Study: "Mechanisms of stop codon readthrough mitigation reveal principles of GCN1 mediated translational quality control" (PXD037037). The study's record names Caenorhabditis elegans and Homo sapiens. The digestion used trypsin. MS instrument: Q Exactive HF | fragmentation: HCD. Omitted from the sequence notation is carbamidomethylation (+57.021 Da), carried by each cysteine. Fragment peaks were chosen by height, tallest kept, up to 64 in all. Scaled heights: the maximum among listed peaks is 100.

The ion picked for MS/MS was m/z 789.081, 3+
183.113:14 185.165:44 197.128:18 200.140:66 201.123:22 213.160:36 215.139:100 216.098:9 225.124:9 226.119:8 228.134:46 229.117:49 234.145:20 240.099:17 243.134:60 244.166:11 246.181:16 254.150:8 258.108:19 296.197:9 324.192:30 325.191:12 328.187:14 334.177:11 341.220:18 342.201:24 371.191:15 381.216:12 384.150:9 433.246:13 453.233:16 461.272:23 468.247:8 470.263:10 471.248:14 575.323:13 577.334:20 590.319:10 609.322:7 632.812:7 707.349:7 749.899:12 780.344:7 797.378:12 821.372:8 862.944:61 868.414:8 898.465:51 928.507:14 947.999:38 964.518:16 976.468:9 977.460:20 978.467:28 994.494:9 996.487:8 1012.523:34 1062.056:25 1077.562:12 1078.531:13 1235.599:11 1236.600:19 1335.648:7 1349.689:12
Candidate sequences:
* EIVEVAPEVRDEAPQLESQVK (99%)
Modifications: none | Theoretical neutral mass: 2364.2173 Da | Matched intensity: 66% | Cleavages seen: 11 of 20 | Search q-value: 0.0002 | Protein match: Transmembrane protein (CELE_Y37H2A.14, A5PEY0) | Measured neutral mass: 2364.221 Da
Identified fragments:
| m/z | ion |
|---|---|
| 185.165 | internal IV-CO |
| 200.140 | internal QV-CO |
| 201.123 | internal VE-CO |
| 213.160 | internal IV |
| 215.139 | a(2) |
| 216.098 | internal SQ |
| 225.124 | b(2)-H2O |
| 226.119 | internal PQ |
| 228.134 | internal QV |
| 229.117 | internal VE |
| 243.134 | b(2) |
| 246.181 | y(2) |
| 324.192 | b(3)-H2O |
| 328.187 | internal VEV |
| 342.201 | b(3) |
| 371.191 | internal QLE |
| 453.233 | b(4)-H2O |
| 461.272 | y(4) |
| 468.247 | internal PQLE |
| 471.248 | b(4) |
| 590.319 | y(5) |
| 749.899 | y(13)^2 |
| 862.944 | y(15)^2 |
| 898.465 | y(16)^2 |
| 928.507 | y(8) |
| 947.999 | y(17)^2 |
| 996.487 | b(18)^2 |
| 1012.523 | y(18)^2 |
| 1062.056 | y(19)^2 |